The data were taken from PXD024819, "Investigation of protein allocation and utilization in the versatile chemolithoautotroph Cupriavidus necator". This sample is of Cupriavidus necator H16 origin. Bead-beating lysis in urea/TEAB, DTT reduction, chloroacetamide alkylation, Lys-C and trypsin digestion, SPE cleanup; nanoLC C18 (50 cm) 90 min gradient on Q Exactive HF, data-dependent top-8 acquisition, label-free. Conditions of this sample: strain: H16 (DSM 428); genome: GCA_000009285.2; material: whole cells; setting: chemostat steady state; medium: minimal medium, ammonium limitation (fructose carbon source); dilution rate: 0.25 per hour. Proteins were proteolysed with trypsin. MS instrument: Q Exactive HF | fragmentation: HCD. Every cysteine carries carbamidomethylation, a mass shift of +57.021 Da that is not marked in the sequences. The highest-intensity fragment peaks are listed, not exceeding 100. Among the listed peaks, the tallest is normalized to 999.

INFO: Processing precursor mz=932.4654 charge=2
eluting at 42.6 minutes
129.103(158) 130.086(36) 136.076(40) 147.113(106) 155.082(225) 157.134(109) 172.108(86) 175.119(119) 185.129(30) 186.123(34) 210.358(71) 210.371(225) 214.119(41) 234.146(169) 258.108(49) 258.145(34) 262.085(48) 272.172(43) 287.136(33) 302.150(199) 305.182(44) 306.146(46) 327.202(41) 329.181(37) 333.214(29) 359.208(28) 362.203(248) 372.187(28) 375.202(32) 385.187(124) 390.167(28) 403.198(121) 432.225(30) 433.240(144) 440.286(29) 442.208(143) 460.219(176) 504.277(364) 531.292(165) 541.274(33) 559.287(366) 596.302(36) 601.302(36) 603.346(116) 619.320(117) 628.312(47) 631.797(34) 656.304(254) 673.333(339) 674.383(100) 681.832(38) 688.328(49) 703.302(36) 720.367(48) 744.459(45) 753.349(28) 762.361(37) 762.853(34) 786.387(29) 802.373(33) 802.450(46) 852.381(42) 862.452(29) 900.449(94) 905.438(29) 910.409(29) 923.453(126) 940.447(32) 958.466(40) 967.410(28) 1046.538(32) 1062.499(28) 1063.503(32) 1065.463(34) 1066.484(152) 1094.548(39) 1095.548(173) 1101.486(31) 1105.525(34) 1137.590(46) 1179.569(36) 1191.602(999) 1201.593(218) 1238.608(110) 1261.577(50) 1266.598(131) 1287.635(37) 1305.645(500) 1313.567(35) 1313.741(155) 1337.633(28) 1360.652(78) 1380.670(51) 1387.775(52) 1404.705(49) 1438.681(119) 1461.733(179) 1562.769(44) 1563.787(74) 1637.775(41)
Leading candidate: PGFTGVNPYEQAVAAGASK - 99%
Mods: none | Formula: C83H126N22O27 | Calculated monoisotopic mass: 1862.9163 Da | Precursor mass error: -0.0 ppm | Intensity explained: 65% | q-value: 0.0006 | Order not shown by the fragments: P1-G2, Y9-E10
Matched peaks:
1191.602 → y(12)
1305.645 → y(13)
559.287 → b(6)
504.277 → y(6)
673.333 → b(7)
656.304 → b(7)-NH3
362.203 → y(4)
155.082 → b(2)
302.150 → b(3)
1461.733 → y(15)
460.219 → b(5)
234.146 → y(2)
531.292 → a(6)
129.103 → y(1)-H2O
433.240 → y(5)
442.208 → b(5)-H2O
923.453 → p-H2O++
385.187 → b(4)-H2O
403.198 → b(4)
603.346 → y(7)
147.113 → y(1)
674.383 → y(8)
1360.652 → b(13)
1261.577 → b(12)
1404.705 → y(14)
258.108 → internal EQ
688.328 → internal PYEQAV
802.450 → y(9)
306.146 → internal GFT
305.182 → y(3)
1562.769 → y(16)
214.119 → internal VN
136.076 → Imm-Y
1094.548 → y(11)
1287.635 → y(13)-H2O
130.086 → y(1)-NH3
596.302 → y(12)++
186.123 → internal VN-CO
258.145 → internal TGV
541.274 → b(6)-H2O
287.136 → internal AGAS
375.202 → a(4)
1063.503 → b(10) isotope
432.225 → a(5)
390.167 → internal PYE
1062.499 → b(10)
372.187 → internal TGVN